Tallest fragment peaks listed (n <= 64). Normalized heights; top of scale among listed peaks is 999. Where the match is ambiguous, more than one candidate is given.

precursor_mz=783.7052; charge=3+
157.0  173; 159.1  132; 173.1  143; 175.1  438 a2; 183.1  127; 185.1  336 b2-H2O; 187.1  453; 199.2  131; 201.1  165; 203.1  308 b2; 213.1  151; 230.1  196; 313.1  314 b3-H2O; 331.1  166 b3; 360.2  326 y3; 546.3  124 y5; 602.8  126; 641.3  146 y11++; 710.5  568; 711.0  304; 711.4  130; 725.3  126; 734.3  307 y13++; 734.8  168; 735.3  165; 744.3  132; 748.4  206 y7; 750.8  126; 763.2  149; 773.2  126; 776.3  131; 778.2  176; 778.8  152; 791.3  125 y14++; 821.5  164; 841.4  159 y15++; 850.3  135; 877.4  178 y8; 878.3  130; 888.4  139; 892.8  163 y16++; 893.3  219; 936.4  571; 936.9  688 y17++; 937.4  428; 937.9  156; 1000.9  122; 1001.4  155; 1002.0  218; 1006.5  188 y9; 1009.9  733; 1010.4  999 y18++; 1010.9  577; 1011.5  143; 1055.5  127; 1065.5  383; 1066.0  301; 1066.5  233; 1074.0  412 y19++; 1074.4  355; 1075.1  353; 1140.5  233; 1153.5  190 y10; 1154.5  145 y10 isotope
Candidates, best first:
1. TTQFSCTLGEKFEETTADGRK, 0.99
PTMs: none; Molecular formula: C99H157N27O37S; Monoisotopic mass: 2348.0954 Da; Protein: Fatty acid-binding protein 5 (FABP5, Q01469); Location: 62-82; Protein's organism: Homo sapiens; Neutral mass: 2348.094 Da; Residues whose order the peaks leave open: G9-E10, A17-D18, G19-K21

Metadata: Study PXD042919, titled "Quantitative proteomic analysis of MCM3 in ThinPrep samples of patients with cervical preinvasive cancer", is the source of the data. This sample is of Homo sapiens origin. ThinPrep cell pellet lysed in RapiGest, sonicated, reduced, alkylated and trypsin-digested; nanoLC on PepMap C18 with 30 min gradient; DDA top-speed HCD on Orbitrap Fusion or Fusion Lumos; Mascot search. The sample: material: cervical cytology cells (ThinPrep liquid-based sample); method: Orbitrap Fusion, DDA. Enzyme: trypsin. Fragment tolerance: 0.5 m/z.